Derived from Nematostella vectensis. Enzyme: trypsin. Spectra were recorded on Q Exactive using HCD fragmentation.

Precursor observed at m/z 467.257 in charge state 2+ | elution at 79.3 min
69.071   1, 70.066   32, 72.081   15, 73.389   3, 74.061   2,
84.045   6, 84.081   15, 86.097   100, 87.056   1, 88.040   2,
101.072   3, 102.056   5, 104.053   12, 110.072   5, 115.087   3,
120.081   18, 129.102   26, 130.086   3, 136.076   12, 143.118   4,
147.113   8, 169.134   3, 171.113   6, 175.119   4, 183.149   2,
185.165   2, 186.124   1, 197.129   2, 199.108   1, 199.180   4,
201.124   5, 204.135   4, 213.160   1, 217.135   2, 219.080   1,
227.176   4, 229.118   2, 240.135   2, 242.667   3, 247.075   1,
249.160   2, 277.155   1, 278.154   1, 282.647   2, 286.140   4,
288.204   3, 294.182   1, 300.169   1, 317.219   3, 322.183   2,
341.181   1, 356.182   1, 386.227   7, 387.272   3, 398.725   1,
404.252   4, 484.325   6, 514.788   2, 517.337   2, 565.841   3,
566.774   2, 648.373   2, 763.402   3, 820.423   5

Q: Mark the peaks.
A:
86.097	L/I immonium
129.102	y1-H2O
84.081	K-NH3 immonium
104.053	M immonium
147.113	y1
171.113	b2
820.423	y8
201.124	internal LS
404.252	y4
286.140	b3
143.118	a2
204.135	y2
130.086	y1-NH3
317.219	y3
763.402	y7
517.337	y5
648.373	y6
88.040	D immonium
247.075	internal DM
219.080	internal DM-CO
186.124	y2-H2O

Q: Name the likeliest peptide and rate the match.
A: LGDMLSLGK - very high, 99%

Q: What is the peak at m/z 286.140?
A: Ion: b3. m/z: 286.140. Corresponds to the first 3 residues (LGD), charge 1+.

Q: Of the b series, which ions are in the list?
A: b2 and b3.